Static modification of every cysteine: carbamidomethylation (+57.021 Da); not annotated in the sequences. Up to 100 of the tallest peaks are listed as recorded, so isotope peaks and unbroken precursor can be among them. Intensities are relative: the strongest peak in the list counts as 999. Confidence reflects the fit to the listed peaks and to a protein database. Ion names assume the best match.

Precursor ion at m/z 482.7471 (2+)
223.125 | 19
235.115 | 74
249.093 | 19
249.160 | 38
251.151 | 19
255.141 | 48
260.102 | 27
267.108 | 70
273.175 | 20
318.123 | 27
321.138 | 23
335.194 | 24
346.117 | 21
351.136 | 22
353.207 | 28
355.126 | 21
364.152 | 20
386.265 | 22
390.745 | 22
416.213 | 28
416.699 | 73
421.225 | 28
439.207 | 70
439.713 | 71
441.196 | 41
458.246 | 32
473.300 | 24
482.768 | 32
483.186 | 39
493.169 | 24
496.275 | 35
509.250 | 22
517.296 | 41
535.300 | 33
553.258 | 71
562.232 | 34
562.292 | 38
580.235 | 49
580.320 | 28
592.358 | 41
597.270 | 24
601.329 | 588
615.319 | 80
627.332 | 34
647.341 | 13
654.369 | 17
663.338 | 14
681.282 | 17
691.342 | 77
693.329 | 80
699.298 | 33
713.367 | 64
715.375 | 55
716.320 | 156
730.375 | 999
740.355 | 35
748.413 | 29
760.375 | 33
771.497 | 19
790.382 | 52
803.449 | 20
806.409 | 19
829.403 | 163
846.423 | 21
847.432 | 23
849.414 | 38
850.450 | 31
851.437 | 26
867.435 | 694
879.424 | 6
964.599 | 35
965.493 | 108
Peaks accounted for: 235.115 b2 | 255.141 y2-NH3 | 267.108 HE internal | 483.186 HESE internal | 562.232 b5-H2O | 580.235 b5 | 601.329 y5 | 693.329 b6 | 730.375 y6 | 790.382 b7 | 849.414 y7-H2O | 867.435 y7
Sequence: PHESELPR
Probability correct: 98%
Other possibilities: none
Modified residues: none
Formula: C41H65N13O14
Mass error: +2.3 ppm
Share of listed intensity explained: 55%
Cleavages seen: 6 of 7
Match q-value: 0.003
From protein: Adipocyte enhancer-binding protein 1 (AEBP1, Q8IUX7)
Protein positions: 881-888
Species: Homo sapiens
Neutral mass: 963.480 Da
Residues the ladder does not order: S4-E5

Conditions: Sample organism: Homo sapiens. Protease for the digest: trypsin. Recorded on timsTOF Pro. These are deconvoluted peaks, so an ion of higher charge, the precursor included, can appear at its 1+ m/z.